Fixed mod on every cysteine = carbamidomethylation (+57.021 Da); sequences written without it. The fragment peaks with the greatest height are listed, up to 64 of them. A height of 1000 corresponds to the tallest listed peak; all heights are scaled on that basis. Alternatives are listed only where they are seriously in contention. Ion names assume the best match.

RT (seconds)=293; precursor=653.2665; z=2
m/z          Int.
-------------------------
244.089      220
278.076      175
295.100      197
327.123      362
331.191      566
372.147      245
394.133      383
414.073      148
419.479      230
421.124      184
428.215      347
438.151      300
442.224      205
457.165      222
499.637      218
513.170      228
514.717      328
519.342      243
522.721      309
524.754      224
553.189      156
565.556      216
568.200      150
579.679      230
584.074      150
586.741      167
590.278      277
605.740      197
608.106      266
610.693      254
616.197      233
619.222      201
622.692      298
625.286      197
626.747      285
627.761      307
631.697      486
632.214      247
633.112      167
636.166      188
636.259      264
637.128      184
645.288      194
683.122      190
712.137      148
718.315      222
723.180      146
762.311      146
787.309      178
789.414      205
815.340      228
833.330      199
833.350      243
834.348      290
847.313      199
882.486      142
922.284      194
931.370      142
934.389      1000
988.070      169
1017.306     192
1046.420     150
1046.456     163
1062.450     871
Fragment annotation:
- y3 +PSK, 331.191
- y6 +EEE, 718.315
- y7 +D, 833.350
- y8 +T, 934.389
- y9 +Q, 1062.450
- b2 +DQ, 244.089
- b3 +Q, 372.147
- y4-H2O, 442.224
- y7-H2O, 815.340
- y9-H2O 2+, 522.721
- y10-H2O 2+, 586.741
Peptide call: DQQTDEEEPSK
Confidence: 99%
Alternatives: none
Modified residues: none | Formula: C51H80N14O26 | Theoretical neutral mass: 1304.5368 Da | Precursor mass error: -14.1 ppm | Intensity explained: 27% | Backbone bonds with an ion: 5 of 10 | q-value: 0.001 | Neutral mass: 1304.518 Da

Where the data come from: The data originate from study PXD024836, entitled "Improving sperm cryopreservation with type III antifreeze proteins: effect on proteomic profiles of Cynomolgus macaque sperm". Sample conditions: organism: Macaca fascicularis; material: sperm. The proteins were cleaved with trypsin. Instrument for these spectra: timsTOF Pro.